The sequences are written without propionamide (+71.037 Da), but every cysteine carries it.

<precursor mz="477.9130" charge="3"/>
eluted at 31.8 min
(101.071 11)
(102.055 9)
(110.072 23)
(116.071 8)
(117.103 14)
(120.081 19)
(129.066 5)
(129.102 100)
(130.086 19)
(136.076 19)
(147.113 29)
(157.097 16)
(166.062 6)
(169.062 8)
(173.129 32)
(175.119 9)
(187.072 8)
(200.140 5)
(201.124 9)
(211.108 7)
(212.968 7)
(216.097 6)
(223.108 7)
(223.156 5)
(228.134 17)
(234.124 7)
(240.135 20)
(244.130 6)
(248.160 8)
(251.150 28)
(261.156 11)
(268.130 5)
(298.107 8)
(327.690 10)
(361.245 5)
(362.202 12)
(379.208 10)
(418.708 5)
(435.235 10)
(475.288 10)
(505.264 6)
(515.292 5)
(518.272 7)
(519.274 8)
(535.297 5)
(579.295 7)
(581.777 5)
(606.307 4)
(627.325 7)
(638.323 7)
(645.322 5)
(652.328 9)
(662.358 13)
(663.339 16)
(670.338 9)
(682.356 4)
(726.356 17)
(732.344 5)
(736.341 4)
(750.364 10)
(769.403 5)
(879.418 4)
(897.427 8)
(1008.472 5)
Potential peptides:
  GVLHQFSGTE(me)TNK, probability 0.90
Chemical formula: C62H98N18O21 | Theoretical neutral mass: 1430.7154 Da | Bonds covered: 10 of 12 | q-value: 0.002 | From protein: Adenylate kinase 4, mitochondrial (AK4, Q0VCP1) | Organism: Bos taurus
Matched peaks:
147.113  y1 +K
261.156  y2 +N
362.202  y3 +T
505.264  y4 +E(me)
606.307  y5 +T
663.339  y6 +G
750.364  y7 +S
897.427  y8 +F
581.777  y10++ +HQ
638.323  y11++ +L
157.097  b2 +GV
535.297  b5 +LHQ
682.356  b6 +F
769.403  b7 +S
130.086  y1-NH3
244.130  y2-NH3
645.322  y6-H2O
732.344  y7-H2O
879.418  y8-H2O
1008.472  y9-NH3
518.272  b5-NH3
129.102  a2
216.097  int(TN)
223.156  int(LH-CO)
251.150  int(LH)
379.208  int(LHQ)
101.071  imm(Q)
110.072  imm(H)
120.081  imm(F)

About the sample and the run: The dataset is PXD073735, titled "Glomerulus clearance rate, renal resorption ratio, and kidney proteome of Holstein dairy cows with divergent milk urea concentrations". Source species: Bos taurus. Sample conditions: strain: German Holstein; material: kidney cortex and medulla; medium: total mixed ration, 15% crude protein. Cleavage enzyme: trypsin. The spectra were recorded on Q Exactive HF.